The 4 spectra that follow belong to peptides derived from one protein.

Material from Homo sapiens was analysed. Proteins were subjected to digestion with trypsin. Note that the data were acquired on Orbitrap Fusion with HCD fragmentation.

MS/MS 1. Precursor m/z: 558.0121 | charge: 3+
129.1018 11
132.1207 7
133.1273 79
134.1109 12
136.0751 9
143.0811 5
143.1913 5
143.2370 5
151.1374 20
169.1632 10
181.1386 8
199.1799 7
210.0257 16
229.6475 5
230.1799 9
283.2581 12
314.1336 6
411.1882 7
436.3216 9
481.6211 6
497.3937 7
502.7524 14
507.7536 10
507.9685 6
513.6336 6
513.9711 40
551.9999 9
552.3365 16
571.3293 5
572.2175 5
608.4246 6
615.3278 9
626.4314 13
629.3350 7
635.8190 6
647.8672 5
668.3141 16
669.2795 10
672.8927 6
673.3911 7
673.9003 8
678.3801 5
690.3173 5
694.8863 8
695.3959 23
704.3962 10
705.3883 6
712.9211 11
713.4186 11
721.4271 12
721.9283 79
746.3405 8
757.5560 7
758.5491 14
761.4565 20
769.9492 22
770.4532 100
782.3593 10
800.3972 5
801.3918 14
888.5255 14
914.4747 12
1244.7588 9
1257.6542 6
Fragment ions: y1-18 133.1273; y1-17 134.1109; y1 151.1374; b2 230.1799; y2 283.2581; internal PTD 314.1336; internal PPTD 411.1882; y7(2+) 436.3216; y12(3+) 481.6211; y4 497.3937; y13(3+) 513.9711; prec-17(3+) 552.3365; internal PTDEE 572.2175; y5-18 608.4246; y5 626.4314; b12(2+) 695.3959; y12-18(2+) 712.9211; y12-17(2+) 713.4186; y12(2+) 721.9283; y6 758.5491; b13(2+) 761.4565; y13(2+) 770.4532; b7 801.3918; b8 914.4747; y10 1244.7588
Peptide candidates:
- K[Label:2H(4)]PPTDEELK[Label:2H(4)]ETIK[Label:2H(4)]K[Label:2H(4)] [0.99]

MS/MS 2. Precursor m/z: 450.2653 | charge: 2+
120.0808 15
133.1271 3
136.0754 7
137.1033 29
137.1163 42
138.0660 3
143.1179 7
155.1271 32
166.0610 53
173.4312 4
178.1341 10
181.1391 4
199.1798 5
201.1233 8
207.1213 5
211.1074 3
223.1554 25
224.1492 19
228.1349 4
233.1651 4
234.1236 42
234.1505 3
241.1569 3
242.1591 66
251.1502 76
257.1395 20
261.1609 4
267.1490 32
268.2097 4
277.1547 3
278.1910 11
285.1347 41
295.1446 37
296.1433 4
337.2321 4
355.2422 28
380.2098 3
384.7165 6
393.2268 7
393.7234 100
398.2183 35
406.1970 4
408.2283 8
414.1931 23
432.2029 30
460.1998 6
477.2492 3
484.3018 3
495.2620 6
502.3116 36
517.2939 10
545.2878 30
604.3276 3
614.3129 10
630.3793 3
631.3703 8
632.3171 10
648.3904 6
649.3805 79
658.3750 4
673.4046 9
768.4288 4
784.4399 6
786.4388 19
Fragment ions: F immonium 120.0808; y1-18 137.1163; y1 155.1271; internal LS 201.1233; a2 223.1554; y2-18 224.1492; internal FL-28 233.1651; y2 242.1591; b2 251.1502; internal HF-28 257.1395; internal FL 261.1609; internal FF-28 267.1490; internal HF 285.1347; internal FF 295.1446; y3-18 337.2321; y3 355.2422; b3-18 380.2098; y6-18(2+) 384.7165; y6(2+) 393.7234; b3 398.2183; internal FFL 408.2283; internal HFF 432.2029; y4-18 484.3018; internal FFLS 495.2620; y4 502.3116; a4 517.2939; b4 545.2878; a5 630.3793; y5-18 631.3703; y5 649.3805; b5 658.3750; y6-18 768.4288; y6 786.4388
Peptide candidates:
- IHFFLSK[Label:13C(6)15N(2)] [0.99]

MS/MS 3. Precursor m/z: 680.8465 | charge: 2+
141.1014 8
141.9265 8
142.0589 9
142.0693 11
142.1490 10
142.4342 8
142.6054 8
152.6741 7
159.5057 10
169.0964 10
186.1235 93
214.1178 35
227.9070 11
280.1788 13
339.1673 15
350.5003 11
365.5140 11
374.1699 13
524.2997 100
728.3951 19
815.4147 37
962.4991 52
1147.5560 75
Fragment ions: a2 186.1235; b2 214.1178; y2 280.1788; internal PFE 374.1699; y4 524.2997; y6 728.3951; y7 815.4147; y8 962.4991; y10 1147.5560
Peptide candidates:
- NVGQFSGFPFEK[Label:2H(4)] [0.99]

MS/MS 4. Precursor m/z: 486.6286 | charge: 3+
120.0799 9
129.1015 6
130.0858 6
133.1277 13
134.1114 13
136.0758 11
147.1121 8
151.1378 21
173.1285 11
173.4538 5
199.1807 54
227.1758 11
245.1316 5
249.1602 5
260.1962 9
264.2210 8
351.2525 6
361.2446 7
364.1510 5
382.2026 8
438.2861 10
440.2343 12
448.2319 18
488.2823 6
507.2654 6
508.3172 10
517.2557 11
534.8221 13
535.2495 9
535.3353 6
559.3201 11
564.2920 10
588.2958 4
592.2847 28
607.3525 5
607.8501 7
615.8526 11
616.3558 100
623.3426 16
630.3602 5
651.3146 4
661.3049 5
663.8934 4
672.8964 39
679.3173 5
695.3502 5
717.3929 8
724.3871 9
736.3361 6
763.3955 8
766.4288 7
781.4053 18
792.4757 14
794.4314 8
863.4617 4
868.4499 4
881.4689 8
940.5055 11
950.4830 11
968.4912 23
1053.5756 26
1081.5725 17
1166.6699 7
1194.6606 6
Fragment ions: y1-18 133.1277; y1-17 134.1114; Y immonium 136.0758; y1 151.1378; a2 199.1807; b2 227.1758; y2 264.2210; y3 351.2525; y4 438.2861; internal YNR[Label:13C(6)] 440.2343; y10(2+) 534.8221; y11-18(2+) 607.3525; y11(2+) 616.3558; y12-18(2+) 663.8934; y12(2+) 672.8964; y8 792.4757; b11 1194.6606
Peptide candidates:
- LLYNR[Label:13C(6)]PGTVSSLK[Label:2H(4)] [0.99]

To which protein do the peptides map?
Protein DEK (DEK, P35659).

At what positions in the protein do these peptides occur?
IHFFLSK (94-100), LLYNRPGTVSSLK (112-124), NVGQFSGFPFEK (126-137), KPPTDEELKETIKK (318-331).

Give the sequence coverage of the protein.
Covered residues: 46/375 (12%).